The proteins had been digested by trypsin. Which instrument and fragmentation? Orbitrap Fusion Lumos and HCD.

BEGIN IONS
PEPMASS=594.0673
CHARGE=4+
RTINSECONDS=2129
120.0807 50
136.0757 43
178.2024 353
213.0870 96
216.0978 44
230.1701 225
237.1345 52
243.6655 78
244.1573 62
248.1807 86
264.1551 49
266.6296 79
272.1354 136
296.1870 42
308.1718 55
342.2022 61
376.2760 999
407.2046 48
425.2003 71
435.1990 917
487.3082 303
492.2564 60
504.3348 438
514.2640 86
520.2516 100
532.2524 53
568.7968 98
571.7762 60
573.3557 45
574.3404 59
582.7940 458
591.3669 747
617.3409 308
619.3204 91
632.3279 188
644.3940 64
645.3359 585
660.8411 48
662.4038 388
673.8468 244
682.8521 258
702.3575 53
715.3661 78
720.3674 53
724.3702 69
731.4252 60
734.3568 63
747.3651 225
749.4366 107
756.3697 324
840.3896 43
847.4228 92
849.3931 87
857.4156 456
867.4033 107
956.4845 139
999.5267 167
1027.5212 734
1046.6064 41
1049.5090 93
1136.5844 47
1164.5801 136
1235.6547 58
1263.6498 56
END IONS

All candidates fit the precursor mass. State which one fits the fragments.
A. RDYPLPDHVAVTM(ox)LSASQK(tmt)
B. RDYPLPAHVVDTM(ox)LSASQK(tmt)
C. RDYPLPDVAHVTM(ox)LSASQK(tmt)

Answer: C (RDYPLPDVAHVTM(ox)LSASQK(tmt)). Per candidate, the matched b and y ions number 18 for A, 15 for B and 21 for C.

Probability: 99%
Fragment ions: 136.0757 [imm. Y] | 213.0870 [internal PD] | 216.0978 [internal SQ] | 230.1701 [intact tag] | 237.1345 [internal HV] | 244.1573 [y2-NH3++] | 266.6296 [b4++] | 272.1354 [b2] | 296.1870 [y3++] | 308.1718 [internal VAH] | 376.2760 [y1] | 407.2046 [a3] | 435.1990 [b3] | 487.3082 [y2-NH3] | 504.3348 [y2] | 514.2640 [b9++] | 520.2516 [internal PDVAH] | 532.2524 [b4] | 573.3557 [y3-H2O] | 574.3404 [y3-NH3] | 582.7940 [b10++] | 591.3669 [y3] | 617.3409 [a5] | 619.3204 [internal PDVAHV] | 632.3279 [b11++] | 644.3940 [y4-H2O] | 645.3359 [b5] | 662.4038 [y4] | 673.8468 [b12-H2O++] | 682.8521 [b12++] | 731.4252 [y5-H2O] | 747.3651 [b13-H2O++] | 749.4366 [y5] | 756.3697 [b13++] | 840.3896 [b7-NH3] | 847.4228 [b15-H2O++] | 857.4156 [b7] | 956.4845 [b8] | 999.5267 [a9] | 1027.5212 [b9] | 1046.6064 [y8-CH4SO] | 1136.5844 [a10] | 1164.5801 [b10] | 1235.6547 [a11] | 1263.6498 [b11]